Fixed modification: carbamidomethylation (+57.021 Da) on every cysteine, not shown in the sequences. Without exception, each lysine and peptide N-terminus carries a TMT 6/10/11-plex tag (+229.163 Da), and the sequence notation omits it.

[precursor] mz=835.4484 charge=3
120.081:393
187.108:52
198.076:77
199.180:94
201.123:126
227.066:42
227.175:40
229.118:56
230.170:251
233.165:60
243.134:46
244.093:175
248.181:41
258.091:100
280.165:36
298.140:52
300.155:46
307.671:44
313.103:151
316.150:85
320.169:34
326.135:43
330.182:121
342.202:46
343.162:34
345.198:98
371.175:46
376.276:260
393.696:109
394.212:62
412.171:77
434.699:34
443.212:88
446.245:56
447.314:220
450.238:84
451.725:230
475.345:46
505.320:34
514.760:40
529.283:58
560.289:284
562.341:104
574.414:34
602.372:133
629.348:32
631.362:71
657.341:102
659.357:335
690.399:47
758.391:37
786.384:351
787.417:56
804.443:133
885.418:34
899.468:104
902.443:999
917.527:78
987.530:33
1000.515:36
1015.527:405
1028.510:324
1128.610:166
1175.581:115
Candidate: DPSQELEFIADILNQDAK (0.99)
Modified residues: only the fixed ones
Precursor mass error: +0.9 ppm
Explained intensity: 44%
Backbone bonds with an ion: 13 of 17
Protein: Protein farnesyltransferase/geranylgeranyltransferase type-1 subunit alpha (Fnta, Q04631)
Fragment ions: 120.08 immonium F, 230.17 intact tag, 300.16 internal-IAD, 342.20 internal-DIL, 345.20 b1, 376.28 y1, 394.21 y5-17^2+, 447.31 y2, 529.28 b3, 562.34 y3, 629.35 a4, 657.34 b4, 659.36 y15^3+, 690.40 y4, 758.39 a5, 786.38 b5, 787.42 y5-17, 804.44 y5, 899.47 b6, 917.53 y6, 1000.52 a7, 1028.51 b7, 1128.61 y8-17, 1175.58 b8

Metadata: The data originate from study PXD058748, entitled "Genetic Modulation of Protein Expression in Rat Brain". Taxonomy: Rattus norvegicus. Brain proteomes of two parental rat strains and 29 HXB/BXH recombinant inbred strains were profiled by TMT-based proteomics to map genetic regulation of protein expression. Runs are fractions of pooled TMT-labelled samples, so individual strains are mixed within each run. Protease for the digest: trypsin. Recorded with HCD fragmentation (instrument: Orbitrap Fusion).